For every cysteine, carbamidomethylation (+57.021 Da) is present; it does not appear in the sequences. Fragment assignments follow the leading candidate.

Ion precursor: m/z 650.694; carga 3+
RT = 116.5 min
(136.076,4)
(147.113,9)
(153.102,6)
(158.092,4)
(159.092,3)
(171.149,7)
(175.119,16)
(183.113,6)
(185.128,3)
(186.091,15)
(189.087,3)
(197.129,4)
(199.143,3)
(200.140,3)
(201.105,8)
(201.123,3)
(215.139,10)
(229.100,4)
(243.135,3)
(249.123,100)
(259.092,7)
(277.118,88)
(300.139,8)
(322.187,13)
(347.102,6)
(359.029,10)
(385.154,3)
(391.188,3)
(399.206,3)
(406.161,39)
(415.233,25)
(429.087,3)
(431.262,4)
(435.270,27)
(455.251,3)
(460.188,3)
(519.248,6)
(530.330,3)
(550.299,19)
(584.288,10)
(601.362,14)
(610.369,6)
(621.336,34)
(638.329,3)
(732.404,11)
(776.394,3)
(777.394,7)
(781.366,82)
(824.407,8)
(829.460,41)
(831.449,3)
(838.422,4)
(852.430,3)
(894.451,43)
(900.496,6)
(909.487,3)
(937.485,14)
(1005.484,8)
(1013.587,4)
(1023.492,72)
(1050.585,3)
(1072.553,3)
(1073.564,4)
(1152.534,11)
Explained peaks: y1 +K 147.113, y4 +NAV 431.262, y5 +V 530.330, y6 +A 601.362, y7 +M 732.404, y8 +P 829.460, y8²⁺ 415.233, y9 +A 900.496, y10 +L 1013.587, b2 +VV 199.143, b6 638.329, b7 +W 824.407, b8 +L 937.485, b9 +L 1050.585, a2 171.149, immonium W 159.092
Best candidate: VVSQHSWLLAPMAVNAVK [99%]
Mods: none
Molecular formula: C89H144N24O23S
Explained intensity: 18%
Measured neutral mass: 1949.060 Da

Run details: organism=Caenorhabditis elegans. Proteins were cut into peptides with trypsin. The fragmentation method was HCD, and the measurements were made on Q Exactive HF.